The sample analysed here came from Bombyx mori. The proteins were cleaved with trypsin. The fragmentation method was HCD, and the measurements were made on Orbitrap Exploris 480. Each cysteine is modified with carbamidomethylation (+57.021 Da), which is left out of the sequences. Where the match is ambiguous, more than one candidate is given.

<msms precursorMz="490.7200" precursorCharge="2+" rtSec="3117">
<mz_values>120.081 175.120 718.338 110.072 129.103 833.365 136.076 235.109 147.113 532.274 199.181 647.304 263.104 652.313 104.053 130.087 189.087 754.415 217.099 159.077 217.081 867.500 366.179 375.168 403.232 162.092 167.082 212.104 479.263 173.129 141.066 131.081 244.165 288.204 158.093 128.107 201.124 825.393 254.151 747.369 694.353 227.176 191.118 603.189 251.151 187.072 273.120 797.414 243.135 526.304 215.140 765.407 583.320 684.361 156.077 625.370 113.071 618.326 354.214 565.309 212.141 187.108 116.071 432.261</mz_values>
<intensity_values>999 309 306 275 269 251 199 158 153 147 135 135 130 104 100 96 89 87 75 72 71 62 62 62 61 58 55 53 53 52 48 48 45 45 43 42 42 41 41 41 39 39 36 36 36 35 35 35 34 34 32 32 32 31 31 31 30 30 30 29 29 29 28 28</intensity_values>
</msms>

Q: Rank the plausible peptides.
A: FDADELDR - very high

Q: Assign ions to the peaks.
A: {"Imm-F": 120.08, "y1-NH3": 158.09, "int DA-CO": 159.08, "y1": 175.12, "int DA": 187.07, "int EL-CO": 215.14, "a2": 235.11, "int EL": 243.14, "b2": 263.10, "y2-NH3": 273.12, "y3": 403.23, "y4": 532.27, "y5": 647.30, "y6": 718.34, "y7": 833.37}
Probably mixed in: ILEVHIEK (2+, m/z 490.79): y1 147.11, b2 227.18, y4 526.30, y5 625.37, y6 754.42, y7 867.50